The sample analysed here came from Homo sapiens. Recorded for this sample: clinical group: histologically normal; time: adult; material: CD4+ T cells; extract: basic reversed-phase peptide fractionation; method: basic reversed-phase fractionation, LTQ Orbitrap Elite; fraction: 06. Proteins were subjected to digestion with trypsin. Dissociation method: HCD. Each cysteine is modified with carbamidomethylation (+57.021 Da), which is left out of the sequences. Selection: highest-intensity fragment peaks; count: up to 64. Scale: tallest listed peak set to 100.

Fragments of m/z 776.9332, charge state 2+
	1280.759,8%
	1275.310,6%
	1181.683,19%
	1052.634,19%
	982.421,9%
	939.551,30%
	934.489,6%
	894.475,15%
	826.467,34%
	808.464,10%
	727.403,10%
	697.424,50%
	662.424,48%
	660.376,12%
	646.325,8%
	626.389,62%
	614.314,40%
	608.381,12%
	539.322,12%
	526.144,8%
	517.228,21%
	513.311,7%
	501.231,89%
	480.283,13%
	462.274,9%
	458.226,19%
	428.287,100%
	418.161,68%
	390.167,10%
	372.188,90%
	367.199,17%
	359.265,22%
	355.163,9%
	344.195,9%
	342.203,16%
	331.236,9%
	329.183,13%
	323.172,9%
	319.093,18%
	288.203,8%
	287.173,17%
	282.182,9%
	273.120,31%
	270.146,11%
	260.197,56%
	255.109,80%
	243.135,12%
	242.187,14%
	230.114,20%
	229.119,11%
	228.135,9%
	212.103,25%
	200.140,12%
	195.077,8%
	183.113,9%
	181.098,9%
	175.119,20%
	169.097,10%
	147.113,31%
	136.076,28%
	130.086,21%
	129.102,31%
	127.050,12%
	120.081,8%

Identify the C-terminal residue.
Lysine [K].

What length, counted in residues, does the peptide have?
14 residues.

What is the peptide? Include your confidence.
[+43.0058]-TQVELLEAPTPALK (very high)

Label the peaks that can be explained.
{"129.102": "y1-H2O", "130.086": "y1-NH3", "147.113": "y1", "169.097": "internal AP", "200.140": "internal QV-CO", "228.135": "internal QV", "229.119": "internal VE", "242.187": "y2-H2O", "243.135": "internal EL", "255.109": "b2-H2O", "260.197": "y2", "270.146": "internal APT", "273.120": "b2", "282.182": "internal PAL", "331.236": "y3", "342.203": "internal VEL", "344.195": "a3", "355.163": "b3-NH3", "367.199": "internal APTP", "372.188": "b3", "428.287": "y4", "480.283": "internal PTPAL", "501.231": "b4", "608.381": "y6-H2O", "614.314": "b5", "626.389": "y6", "697.424": "y7", "727.403": "b6", "808.464": "y8-H2O", "826.467": "y8", "939.551": "y9", "1052.634": "y10", "1181.683": "y11"}

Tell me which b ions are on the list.
b2, b3, b4, b5 and b6.

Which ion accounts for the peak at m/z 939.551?
Identity of m/z 939.551: y9 - the last 9 residues (LEAPTPALK), charge 1+.

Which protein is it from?
Glycogen [starch] synthase, muscle (GYS1, P13807), residues 75 to 88.